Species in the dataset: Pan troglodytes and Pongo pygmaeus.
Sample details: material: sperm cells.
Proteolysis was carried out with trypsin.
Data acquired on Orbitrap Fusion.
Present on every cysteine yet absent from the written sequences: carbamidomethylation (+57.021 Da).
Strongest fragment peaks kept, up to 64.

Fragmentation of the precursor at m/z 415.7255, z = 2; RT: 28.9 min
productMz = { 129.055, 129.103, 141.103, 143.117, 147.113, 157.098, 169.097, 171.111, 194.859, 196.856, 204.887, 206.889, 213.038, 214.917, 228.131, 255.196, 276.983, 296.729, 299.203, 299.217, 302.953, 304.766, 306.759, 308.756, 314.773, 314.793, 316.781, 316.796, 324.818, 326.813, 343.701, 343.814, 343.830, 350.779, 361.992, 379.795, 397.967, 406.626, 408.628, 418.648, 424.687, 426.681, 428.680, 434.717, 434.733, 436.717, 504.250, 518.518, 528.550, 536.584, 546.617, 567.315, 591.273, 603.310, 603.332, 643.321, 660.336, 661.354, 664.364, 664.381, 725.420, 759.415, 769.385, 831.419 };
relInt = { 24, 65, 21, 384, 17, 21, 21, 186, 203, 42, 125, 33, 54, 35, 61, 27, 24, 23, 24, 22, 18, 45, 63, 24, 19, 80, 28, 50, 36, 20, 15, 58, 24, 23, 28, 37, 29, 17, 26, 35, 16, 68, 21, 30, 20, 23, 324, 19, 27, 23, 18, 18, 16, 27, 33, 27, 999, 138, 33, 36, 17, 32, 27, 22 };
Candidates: {"AVGVSNQR": "fairly high"}
Mods: none
Molecular formula: C33H59N13O12
Monoisotopic mass: 829.4406 Da
Precursor mass error: -5.0 ppm
Matched intensity: 52%
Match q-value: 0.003
Observed mass: 829.436 Da
Residues the ladder does not order: S5-R8
Peak identities:
m/z 129.103: internal VG-28
m/z 143.117: a2
m/z 157.098: internal VG
m/z 171.111: b2
m/z 228.131: b3
m/z 504.250: y4
m/z 603.310: y5
m/z 643.321: y6-17
m/z 660.336: y6
m/z 759.415: y7